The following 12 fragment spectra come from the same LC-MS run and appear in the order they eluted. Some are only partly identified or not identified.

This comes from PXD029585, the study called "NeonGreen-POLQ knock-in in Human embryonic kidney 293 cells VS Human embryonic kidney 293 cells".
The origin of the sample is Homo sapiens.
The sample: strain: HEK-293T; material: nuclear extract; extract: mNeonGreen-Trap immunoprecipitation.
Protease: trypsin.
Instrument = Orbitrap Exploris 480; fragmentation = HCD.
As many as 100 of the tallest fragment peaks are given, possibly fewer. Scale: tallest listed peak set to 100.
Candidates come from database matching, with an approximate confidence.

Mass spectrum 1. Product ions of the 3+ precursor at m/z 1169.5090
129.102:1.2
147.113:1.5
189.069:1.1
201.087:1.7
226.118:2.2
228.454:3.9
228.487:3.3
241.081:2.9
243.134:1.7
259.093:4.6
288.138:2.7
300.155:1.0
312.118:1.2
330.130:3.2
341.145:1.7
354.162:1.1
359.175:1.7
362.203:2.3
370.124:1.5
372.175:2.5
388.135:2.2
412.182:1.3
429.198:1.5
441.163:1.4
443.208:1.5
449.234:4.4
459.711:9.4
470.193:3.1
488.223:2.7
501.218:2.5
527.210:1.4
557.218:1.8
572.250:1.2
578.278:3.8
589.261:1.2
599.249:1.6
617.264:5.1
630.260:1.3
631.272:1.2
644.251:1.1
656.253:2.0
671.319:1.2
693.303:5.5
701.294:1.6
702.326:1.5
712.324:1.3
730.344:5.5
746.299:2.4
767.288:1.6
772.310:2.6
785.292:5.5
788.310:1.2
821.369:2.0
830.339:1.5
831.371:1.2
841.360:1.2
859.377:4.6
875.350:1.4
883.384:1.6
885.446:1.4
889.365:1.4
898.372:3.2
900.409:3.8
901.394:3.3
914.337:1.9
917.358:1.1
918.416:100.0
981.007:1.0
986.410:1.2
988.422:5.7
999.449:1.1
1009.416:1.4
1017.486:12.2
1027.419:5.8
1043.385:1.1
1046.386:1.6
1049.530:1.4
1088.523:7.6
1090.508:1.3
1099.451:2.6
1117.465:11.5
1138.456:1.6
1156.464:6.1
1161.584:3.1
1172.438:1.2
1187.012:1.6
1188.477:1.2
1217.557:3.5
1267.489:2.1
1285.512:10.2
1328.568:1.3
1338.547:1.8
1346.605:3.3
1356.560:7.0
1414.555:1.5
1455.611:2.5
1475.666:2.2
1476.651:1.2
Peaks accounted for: 147.113 y1, 362.203 y3, 449.234 y4, 578.278 y5, 693.303 y6, 821.369 y7, 918.416 y8, 459.711 y8^2+, 1017.486 y9, 1088.523 y10, 1217.557 y11, 1346.605 y12, 189.069 b2, 288.138 b3, 359.175 b4, 617.264 b6, 730.344 b7, 859.377 b8, 988.422 b9, 1117.465 b10, 129.102 y1-H2O, 900.409 y8-H2O, 901.394 y8-NH3, 599.249 b6-H2O, 1099.451 b10-H2O, 589.261 a6, 201.087 internal AE, 226.118 internal PQ, 241.081 internal EE-H2O, 243.134 internal EI, 259.093 internal EE, 300.155 internal VAE, 312.118 internal AEE-H2O, 330.130 internal AEE, 341.145 internal PQD, 370.124 internal EEE-H2O, 372.175 internal EEI, 388.135 internal EEE, 429.198 internal VAEE, 501.218 internal EEIE, 557.218 internal PQDES, 644.251 internal PQDESS
Peptide: GMVAEEIEEEP(+15.99)AAGDDEELEEEAVPQDESSQK picked at isotope +1
Confidence: probable

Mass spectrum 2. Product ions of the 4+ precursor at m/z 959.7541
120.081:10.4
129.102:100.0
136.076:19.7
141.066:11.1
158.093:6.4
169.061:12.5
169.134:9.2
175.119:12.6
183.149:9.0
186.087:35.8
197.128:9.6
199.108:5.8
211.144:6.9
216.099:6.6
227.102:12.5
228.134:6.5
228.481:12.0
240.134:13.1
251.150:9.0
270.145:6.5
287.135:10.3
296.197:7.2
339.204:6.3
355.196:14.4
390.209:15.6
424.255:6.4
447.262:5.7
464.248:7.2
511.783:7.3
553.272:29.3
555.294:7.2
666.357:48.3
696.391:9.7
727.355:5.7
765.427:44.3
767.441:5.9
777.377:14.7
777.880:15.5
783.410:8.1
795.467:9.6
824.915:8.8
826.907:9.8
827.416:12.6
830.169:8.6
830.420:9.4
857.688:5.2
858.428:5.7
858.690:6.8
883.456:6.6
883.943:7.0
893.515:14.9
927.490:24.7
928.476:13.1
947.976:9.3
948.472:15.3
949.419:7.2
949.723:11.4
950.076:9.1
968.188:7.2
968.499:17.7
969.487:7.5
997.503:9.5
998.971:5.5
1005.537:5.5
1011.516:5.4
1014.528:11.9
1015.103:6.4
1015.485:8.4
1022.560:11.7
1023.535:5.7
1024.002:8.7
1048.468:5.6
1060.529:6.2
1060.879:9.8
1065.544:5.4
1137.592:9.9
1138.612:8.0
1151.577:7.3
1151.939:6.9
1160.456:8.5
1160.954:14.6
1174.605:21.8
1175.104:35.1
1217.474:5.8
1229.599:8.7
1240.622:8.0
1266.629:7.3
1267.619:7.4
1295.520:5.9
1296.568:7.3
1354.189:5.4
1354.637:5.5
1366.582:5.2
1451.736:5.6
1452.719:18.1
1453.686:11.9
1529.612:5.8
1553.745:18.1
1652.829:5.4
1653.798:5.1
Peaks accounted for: 175.119 y1, 927.490 y8, 464.248 y8^2+, 1014.528 y9, 1229.599 y11, 824.915 y15^2+, 270.145 b3, 1065.544 b11, 158.093 y1-NH3, 997.503 y9-NH3
Peptide: TAPLPPASQTTPLQMALNGKPAPPPQSQSPEVEQLGR picked at isotope +2
Confidence: possible

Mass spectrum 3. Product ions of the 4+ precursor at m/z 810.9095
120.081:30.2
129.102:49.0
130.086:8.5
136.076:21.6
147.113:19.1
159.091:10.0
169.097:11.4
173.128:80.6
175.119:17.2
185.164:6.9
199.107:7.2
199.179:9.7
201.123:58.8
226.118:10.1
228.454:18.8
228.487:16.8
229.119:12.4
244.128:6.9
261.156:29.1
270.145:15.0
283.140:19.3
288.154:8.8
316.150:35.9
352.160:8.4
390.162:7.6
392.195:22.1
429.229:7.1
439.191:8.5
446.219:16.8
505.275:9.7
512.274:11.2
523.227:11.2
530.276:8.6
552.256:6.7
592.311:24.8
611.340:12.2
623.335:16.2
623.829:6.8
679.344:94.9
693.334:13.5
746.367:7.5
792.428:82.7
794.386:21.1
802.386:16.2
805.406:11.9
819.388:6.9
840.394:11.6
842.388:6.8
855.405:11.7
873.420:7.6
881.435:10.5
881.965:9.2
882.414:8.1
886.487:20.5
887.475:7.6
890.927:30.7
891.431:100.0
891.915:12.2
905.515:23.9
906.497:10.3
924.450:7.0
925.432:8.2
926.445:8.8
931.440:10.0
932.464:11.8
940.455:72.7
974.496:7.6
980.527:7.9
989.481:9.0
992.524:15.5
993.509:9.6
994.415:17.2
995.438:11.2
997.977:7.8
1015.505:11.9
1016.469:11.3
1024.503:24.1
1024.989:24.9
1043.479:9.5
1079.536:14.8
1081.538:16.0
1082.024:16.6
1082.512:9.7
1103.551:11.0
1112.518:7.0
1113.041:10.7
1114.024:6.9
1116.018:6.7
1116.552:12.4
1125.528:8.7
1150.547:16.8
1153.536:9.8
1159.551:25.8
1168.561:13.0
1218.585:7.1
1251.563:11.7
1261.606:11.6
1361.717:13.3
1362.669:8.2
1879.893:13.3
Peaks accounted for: 147.113 y1, 261.156 y2, 392.195 y3, 505.275 y4, 592.311 y5, 679.344 y6, 792.428 y7, 905.515 y8, 1361.717 y13, 201.123 b2, 316.150 b3, 429.229 b4, 530.276 b5, 886.487 b8, 855.405 b16^2+, 890.927 b17^2+, 1879.893 b18, 940.455 b18^2+, 1024.503 b20^2+, 1081.538 b21^2+, 1168.561 b23^2+, 129.102 y1-H2O, 130.086 y1-NH3, 244.128 y2-NH3, 623.829 y12-H2O^2+, 512.274 b5-H2O, 611.340 b6-H2O, 882.414 b17-NH3^2+, 931.440 b18-H2O^2+, 1015.505 b20-H2O^2+, 1116.018 b22-H2O^2+, 1159.551 b23-H2O^2+, 173.128 a2, 288.154 a3, 169.097 internal PA, 229.119 internal LD, 283.140 internal PAN
Peptide: SLDLTVKEPSNESN(+0.98)GHAVPANSSLLSSLMNK
Confidence: likely
Runners-up: SLDLTVKEPSN(+0.98)ESNGHAVPANSSLLSSLMNK [unlikely]
Too few site-determining ions to place the modification firmly.

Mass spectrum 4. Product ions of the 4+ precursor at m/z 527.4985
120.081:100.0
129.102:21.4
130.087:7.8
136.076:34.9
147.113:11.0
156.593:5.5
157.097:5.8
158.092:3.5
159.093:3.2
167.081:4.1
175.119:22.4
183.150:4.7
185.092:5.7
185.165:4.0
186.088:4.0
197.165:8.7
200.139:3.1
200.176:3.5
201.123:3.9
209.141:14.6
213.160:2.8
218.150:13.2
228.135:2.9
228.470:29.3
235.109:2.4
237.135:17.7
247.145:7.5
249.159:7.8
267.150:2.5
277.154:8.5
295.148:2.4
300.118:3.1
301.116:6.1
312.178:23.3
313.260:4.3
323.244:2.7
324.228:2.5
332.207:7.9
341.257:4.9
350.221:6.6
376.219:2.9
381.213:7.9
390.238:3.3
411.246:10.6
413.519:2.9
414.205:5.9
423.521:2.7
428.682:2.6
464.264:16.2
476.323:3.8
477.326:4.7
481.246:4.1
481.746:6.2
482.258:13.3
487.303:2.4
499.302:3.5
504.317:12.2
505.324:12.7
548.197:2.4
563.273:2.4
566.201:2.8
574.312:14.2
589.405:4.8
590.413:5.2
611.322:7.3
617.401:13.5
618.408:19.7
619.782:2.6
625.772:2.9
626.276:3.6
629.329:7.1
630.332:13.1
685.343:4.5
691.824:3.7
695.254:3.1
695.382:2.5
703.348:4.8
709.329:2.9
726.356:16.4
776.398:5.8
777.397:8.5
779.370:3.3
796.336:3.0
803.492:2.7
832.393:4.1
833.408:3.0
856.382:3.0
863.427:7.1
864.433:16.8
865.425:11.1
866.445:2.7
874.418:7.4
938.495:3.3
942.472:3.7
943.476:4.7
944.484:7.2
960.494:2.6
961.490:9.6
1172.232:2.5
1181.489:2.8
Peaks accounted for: 175.119 y1, 312.178 y2, 156.593 y2^2+, 411.246 y3, 574.312 y4, 703.348 y5, 428.682 y6^2+, 423.521 y10^3+, 237.135 b2, 350.221 b3, 464.264 b4, 611.322 b5, 726.356 b6, 158.092 y1-NH3, 295.148 y2-NH3, 685.343 y5-H2O, 625.772 y10-H2O^2+, 332.207 b3-H2O, 709.329 b6-NH3, 209.141 a2, 157.097 internal PS-CO, 167.081 internal PS-H2O, 185.092 internal PS, 185.165 internal VI-CO, 200.139 internal IN-CO, 213.160 internal VI, 228.135 internal IN, 300.118 internal PSD, 566.201 internal PSDIE(+23.96), 120.081 Imm-F, 136.076 Imm-Y, 626.276 y10-H2O^2+ isotope
Peptide: HVINFDLPSDIEEYVHR with an aluminium ion in place of three protons (+23.958 Da); the site is not settled
Confidence: probable

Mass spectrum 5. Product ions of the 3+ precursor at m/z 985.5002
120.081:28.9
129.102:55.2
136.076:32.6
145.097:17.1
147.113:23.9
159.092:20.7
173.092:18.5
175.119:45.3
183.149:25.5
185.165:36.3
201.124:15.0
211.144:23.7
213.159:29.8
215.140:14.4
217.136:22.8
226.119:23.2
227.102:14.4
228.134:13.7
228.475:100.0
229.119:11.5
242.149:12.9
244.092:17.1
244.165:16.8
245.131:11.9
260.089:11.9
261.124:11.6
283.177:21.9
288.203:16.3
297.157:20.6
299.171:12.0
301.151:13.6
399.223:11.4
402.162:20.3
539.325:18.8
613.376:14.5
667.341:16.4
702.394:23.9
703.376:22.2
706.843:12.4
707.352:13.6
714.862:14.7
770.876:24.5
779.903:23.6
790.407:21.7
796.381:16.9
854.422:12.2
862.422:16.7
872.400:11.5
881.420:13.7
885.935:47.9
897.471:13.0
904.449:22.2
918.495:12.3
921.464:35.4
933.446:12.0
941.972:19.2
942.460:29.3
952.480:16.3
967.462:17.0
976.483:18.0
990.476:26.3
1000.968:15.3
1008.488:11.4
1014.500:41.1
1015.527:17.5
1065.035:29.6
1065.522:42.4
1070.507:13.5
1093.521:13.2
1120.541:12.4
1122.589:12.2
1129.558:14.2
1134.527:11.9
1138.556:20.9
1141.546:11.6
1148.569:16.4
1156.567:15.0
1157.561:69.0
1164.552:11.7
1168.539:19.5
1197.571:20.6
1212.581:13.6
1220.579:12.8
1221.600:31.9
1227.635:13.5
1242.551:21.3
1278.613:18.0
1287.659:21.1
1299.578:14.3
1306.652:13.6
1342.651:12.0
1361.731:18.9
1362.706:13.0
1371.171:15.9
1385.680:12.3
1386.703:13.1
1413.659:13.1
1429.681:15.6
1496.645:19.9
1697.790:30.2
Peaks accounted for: 147.113 y1, 779.903 y12^2+, 885.935 y14^2+, 921.464 y15^2+, 1014.500 y16^2+, 1065.035 y17^2+, 1157.561 y19^2+, 1221.600 y20^2+, 1306.652 y22^2+, 1371.171 y23^2+, 213.159 b2, 399.223 b4, 129.102 y1-H2O, 1120.541 y18-NH3^2+, 1148.569 y19-H2O^2+, 1212.581 y20-H2O^2+, 185.165 a2, 299.171 internal GLQ, 159.092 Imm-W
Peptide: LVEGLQGQTWAPDWVEELREADRQK picked at isotope +1
Confidence: probable

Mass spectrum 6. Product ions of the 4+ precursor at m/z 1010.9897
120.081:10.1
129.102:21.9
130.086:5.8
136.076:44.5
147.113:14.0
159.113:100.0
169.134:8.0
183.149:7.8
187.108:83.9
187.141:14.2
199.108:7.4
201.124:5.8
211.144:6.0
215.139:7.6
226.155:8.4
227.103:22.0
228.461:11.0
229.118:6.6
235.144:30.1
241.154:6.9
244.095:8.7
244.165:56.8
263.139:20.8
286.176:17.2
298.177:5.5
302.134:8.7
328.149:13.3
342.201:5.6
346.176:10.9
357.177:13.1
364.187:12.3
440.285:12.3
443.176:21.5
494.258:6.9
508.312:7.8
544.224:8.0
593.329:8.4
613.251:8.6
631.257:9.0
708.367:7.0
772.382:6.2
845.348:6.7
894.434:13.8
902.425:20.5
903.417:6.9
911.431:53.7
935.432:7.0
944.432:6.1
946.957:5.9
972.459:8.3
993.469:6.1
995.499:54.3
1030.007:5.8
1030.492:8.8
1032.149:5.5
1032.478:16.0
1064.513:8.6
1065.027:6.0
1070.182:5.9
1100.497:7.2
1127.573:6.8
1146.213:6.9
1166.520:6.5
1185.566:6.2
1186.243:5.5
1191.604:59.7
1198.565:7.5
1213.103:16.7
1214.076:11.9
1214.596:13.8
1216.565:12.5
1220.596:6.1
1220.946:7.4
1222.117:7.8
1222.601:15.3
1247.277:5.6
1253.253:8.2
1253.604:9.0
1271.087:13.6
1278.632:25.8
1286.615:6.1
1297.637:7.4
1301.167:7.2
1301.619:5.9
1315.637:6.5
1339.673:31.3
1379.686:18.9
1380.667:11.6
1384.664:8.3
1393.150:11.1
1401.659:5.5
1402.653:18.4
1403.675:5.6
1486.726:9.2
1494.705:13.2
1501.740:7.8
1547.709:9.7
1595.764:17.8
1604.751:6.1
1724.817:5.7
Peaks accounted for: 147.113 y1, 508.312 y4, 1301.619 y22^2+, 1032.478 y26^3+, 1604.751 y27^2+, 1070.182 y27^3+, 1146.213 y29^3+, 263.139 b2, 364.187 b3, 1402.653 b24^2+, 935.432 b24^3+, 1064.513 b27^3+, 129.102 y1-H2O, 130.086 y1-NH3, 1595.764 y27-H2O^2+, 346.176 b3-H2O, 1220.596 b10-NH3, 235.144 a2, 120.081 Imm-F, 136.076 Imm-Y
Peptide: VYTLQDLLYQSDCVSLHCNLNEHN(+0.98)HHLINDFTIK
Confidence: unlikely
Runners-up: VYTLQDLLYQSDCVSLHCN(+0.98)LNEHNHHLINDFTIK [unlikely]; VYTLQDLLYQSDCVSLHCNLN(+0.98)EHNHHLINDFTIK [unlikely]; VYTLQDLLYQSDCVSLHCNLNEHNHHLIN(+0.98)DFTIK [unlikely]

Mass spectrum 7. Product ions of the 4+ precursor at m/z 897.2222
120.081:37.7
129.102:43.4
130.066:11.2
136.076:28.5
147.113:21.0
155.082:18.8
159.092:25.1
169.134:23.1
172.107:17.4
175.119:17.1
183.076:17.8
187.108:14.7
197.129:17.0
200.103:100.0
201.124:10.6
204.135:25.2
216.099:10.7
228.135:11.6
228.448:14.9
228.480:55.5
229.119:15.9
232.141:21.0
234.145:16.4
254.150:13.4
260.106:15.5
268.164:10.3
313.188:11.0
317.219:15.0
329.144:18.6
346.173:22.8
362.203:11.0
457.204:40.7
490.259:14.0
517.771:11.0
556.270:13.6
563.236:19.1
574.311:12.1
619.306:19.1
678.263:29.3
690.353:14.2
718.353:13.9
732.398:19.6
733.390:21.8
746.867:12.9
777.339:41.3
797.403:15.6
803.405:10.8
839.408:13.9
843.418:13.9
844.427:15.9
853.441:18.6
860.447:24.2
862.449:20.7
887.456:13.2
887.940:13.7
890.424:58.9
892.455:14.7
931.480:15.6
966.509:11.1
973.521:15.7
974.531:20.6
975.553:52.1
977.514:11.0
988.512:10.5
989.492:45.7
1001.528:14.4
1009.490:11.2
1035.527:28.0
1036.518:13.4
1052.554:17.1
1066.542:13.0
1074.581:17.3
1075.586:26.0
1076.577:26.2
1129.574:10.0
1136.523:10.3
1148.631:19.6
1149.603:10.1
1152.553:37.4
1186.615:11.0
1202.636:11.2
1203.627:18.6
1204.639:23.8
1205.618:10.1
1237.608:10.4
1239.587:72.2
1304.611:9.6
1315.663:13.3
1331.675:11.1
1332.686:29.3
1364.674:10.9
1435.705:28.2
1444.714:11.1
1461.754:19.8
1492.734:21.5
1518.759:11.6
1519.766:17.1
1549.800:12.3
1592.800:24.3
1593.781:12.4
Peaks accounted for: 147.113 y1, 204.135 y2, 317.219 y3, 975.553 y9, 1549.800 y13, 988.512 y17^2+, 200.103 b2, 313.188 b3, 556.270 b5, 1052.554 b10, 129.102 y1-H2O, 187.108 y2-NH3, 183.076 b2-NH3, 839.408 b8-NH3, 1035.527 b10-NH3, 517.771 b10-H2O^2+, 574.311 b11-H2O^2+, 853.441 b16-NH3^2+, 973.521 b18-H2O^2+, 172.107 a2, 892.455 p-NH3^4+, 136.076 Imm-Y, 159.092 Imm-W
Peptide: QAIDQGRSPVIIDNTNIQAWEMKPYVEVAIGK picked at isotope +2
Confidence: probable

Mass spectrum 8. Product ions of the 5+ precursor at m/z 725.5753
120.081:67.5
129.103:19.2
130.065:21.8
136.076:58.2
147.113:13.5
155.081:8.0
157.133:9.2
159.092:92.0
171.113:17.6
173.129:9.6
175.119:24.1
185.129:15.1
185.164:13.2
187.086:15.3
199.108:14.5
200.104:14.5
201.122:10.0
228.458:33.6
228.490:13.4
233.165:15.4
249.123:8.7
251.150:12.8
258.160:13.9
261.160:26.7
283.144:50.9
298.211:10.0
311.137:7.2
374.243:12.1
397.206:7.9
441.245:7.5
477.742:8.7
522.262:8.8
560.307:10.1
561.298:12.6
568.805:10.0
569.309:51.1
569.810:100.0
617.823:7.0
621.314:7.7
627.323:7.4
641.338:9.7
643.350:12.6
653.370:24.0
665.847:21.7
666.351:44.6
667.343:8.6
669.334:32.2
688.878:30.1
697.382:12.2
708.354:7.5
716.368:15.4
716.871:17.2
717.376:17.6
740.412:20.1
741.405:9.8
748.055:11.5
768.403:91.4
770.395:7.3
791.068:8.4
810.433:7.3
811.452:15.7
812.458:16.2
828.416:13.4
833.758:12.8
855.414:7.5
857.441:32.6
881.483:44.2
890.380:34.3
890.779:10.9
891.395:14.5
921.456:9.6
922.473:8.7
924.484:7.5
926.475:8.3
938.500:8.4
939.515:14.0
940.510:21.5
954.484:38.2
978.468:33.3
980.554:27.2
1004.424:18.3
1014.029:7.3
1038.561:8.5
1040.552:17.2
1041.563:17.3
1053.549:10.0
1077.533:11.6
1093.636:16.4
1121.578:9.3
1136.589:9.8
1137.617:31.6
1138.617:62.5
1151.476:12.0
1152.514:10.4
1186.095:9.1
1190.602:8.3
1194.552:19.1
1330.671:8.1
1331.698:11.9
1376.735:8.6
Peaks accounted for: 175.119 y1, 653.370 y5, 881.483 y7, 441.245 y7^2+, 980.554 y8, 1093.636 y9, 1376.735 y12, 688.878 y12^2+, 1014.029 y18^2+, 1121.578 y20^2+, 748.055 y20^3+, 1186.095 y21^2+, 791.068 y21^3+, 833.758 y22^3+, 857.441 y23^3+, 251.150 b2, 522.262 b5, 669.334 b6, 768.403 b7, 954.484 b8, 477.742 b8^2+, 1053.549 b9, 617.823 b11-H2O^2+, 641.338 a6, 740.412 a7, 397.206 internal PGEL, 120.081 Imm-F, 159.092 Imm-W
Peptide: LHVGDFVWVAQETNPRDPANPGELVLDHIVER picked at isotope +1
Confidence: confident

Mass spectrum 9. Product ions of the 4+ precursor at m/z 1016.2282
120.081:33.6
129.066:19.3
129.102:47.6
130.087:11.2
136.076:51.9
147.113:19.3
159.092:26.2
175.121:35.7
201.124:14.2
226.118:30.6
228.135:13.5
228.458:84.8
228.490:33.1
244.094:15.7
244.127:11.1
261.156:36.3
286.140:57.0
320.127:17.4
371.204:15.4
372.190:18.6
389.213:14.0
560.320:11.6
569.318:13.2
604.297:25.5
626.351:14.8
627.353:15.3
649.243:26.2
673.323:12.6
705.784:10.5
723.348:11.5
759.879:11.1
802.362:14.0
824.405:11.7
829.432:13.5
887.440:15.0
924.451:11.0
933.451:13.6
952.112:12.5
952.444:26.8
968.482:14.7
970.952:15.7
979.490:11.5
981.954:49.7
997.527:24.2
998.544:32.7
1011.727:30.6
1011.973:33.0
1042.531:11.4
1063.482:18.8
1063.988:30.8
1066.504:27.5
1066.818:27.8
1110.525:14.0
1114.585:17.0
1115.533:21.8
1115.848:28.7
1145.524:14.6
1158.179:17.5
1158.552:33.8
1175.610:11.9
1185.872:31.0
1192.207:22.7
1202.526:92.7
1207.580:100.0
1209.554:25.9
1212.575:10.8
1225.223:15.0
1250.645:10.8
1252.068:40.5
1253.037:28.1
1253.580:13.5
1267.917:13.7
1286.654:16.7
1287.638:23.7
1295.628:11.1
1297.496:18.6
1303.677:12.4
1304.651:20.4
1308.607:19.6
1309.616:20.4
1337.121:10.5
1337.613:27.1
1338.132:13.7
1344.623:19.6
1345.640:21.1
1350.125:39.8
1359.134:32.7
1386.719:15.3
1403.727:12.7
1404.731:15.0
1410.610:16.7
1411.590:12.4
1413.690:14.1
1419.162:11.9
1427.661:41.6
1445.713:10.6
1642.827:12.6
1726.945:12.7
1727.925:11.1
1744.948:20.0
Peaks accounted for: 147.113 y1, 261.156 y2, 389.213 y3, 979.490 y8, 1110.525 y9, 1207.580 y10, 604.297 y10^2+, 1344.623 y11, 723.348 y12^2+, 829.432 y14^2+, 968.482 y16^2+, 1403.727 b11, 759.879 b12^2+, 824.405 b13^2+, 924.451 b15^2+, 981.954 b16^2+, 1063.482 b17^2+, 1202.526 b19^2+, 1252.068 b20^2+, 1308.607 b21^2+, 1359.134 b22^2+, 1427.661 b23^2+, 952.112 b23^3+, 1158.179 b28^3+, 129.102 y1-H2O, 130.087 y1-NH3, 244.127 y2-NH3, 371.204 y3-H2O, 372.190 y3-NH3, 1386.719 b11-NH3, 1350.125 b22-H2O^2+, 1419.162 b23-NH3^2+, 1011.727 p-NH3^4+, 120.081 Imm-F, 136.076 Imm-Y, 159.092 Imm-W, 952.444 b23^3+ isotope, 1011.973 p-NH3^4+ isotope, 1063.988 b17^2+ isotope, 1404.731 b11 isotope
Peptide: FSWPFREPVTRDEAEDYYDVITHPMDFQTVQNK picked at isotope +1
Confidence: confident

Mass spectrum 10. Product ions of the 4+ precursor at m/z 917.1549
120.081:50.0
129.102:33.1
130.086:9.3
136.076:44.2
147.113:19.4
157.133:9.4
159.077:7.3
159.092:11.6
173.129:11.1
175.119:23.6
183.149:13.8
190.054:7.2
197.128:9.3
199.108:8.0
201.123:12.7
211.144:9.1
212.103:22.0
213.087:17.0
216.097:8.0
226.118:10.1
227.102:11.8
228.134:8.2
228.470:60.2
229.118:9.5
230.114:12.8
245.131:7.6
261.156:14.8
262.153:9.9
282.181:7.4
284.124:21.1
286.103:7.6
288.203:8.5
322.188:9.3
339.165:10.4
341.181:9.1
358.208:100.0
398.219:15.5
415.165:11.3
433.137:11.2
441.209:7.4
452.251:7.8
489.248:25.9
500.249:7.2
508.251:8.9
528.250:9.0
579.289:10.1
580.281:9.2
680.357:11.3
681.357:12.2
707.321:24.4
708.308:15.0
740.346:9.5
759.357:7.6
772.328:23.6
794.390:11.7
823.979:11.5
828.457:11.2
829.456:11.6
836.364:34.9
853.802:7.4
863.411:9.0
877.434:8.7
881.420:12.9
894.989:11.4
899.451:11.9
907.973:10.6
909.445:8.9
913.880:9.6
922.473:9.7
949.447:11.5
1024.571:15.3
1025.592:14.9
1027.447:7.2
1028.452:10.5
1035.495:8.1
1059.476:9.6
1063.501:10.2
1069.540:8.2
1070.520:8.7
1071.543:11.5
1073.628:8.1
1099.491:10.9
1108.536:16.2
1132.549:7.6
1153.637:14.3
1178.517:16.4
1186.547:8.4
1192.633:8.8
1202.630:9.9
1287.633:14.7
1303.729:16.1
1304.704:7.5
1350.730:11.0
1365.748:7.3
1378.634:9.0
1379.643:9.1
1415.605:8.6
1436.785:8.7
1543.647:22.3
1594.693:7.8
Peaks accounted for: 147.113 y1, 261.156 y2, 358.208 y3, 489.248 y4, 245.131 y4^2+, 707.321 y6, 836.364 y7, 949.447 y8, 1063.501 y9, 1178.517 y10, 1378.634 y12, 1594.693 y14, 322.188 b3, 508.251 b5, 579.289 b6, 794.390 b8, 881.420 b9, 441.209 b9^2+, 1028.452 b10, 1099.491 b11, 1543.647 b15, 772.328 b15^2+, 913.880 b18^2+, 129.102 y1-H2O, 130.086 y1-NH3, 341.181 y3-NH3, 863.411 b9-H2O, 157.133 a2, 284.124 internal PEG, 415.165 internal PEGM, 528.250 internal PEGMI, 1379.643 y12 isotope
Peptide: ALHGEATNSM(+15.99)ASDNQPEGMISESLDNLESMMPNK picked at isotope +1
Confidence: confident

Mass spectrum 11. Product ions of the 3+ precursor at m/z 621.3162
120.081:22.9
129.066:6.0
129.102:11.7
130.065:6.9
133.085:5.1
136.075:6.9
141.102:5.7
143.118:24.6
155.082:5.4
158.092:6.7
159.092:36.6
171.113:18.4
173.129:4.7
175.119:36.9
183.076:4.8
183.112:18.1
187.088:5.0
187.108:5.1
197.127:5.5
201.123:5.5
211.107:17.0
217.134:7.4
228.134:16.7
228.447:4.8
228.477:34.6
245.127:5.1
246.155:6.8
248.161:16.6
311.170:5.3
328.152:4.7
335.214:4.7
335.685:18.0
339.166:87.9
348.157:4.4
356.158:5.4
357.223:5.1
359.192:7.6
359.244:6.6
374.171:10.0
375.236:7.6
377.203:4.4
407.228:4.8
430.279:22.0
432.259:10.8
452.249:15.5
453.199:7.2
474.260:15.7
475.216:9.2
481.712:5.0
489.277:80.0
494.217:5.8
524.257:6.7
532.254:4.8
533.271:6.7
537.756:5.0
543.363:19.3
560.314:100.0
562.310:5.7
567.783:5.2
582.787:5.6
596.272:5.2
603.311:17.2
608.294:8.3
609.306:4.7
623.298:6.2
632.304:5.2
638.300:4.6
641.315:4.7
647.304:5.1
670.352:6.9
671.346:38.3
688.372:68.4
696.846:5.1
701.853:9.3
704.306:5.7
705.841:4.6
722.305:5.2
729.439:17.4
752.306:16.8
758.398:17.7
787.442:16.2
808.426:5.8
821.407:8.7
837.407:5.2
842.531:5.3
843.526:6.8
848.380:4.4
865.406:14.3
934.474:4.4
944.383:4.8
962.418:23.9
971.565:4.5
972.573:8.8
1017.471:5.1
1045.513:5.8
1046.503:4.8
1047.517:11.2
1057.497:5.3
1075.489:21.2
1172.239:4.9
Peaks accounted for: 175.119 y1, 246.155 y2, 359.244 y3, 430.279 y4, 543.363 y5, 729.439 y6, 842.531 y7, 971.565 y8, 171.113 b2, 158.092 y1-NH3, 837.407 y15-NH3^2+, 143.118 a2, 159.092 Imm-W, 972.573 y8 isotope
Peptide: AVECCPTSVELWLALAR picked at isotope +1
Confidence: confident

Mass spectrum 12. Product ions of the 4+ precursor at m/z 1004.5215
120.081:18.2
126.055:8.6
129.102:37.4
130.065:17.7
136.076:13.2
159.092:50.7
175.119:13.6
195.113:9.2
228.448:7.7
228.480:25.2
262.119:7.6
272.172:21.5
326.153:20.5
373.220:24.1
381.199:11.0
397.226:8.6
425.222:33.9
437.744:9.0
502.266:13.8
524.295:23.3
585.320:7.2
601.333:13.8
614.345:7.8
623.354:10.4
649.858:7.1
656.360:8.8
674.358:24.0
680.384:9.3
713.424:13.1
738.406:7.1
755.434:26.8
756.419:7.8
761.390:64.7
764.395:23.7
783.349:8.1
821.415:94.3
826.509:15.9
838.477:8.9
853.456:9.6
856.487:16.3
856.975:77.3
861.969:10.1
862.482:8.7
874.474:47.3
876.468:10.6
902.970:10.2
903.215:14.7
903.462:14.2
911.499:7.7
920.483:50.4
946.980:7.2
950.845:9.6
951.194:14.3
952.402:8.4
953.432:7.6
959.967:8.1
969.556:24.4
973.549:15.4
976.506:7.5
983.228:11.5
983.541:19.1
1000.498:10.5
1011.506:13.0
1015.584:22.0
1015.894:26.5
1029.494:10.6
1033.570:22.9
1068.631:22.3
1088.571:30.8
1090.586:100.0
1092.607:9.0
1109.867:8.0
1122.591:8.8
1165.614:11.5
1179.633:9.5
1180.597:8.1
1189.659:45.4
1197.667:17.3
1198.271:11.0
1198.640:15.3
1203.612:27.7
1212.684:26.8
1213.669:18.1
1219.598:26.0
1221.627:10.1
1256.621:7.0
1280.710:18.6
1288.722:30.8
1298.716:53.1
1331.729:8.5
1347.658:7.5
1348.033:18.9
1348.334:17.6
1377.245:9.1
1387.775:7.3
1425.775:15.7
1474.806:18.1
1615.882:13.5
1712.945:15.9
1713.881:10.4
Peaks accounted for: 976.506 y8, 1331.729 y11, 1212.684 y21^2+, 1377.245 y24^2+, 1425.775 y25^2+, 950.845 y25^3+, 1615.882 y28^2+, 262.119 b2, 783.349 b6, 129.102 y1-H2O, 952.402 b7-NH3, 120.081 Imm-F, 136.076 Imm-Y, 159.092 Imm-W
Peptide: FNNPYFWPPPPTMPSQLDNLVLINKIKEQLMAEK picked at isotope +2
Confidence: unlikely
Runners-up: FNN(+0.98)PYFWPPPPTMPSQLDNLVLINKIKEQLMAEK picked at isotope +1 [unlikely]
A deamidated peptide is hard to tell from a heavier isotope of the unmodified one.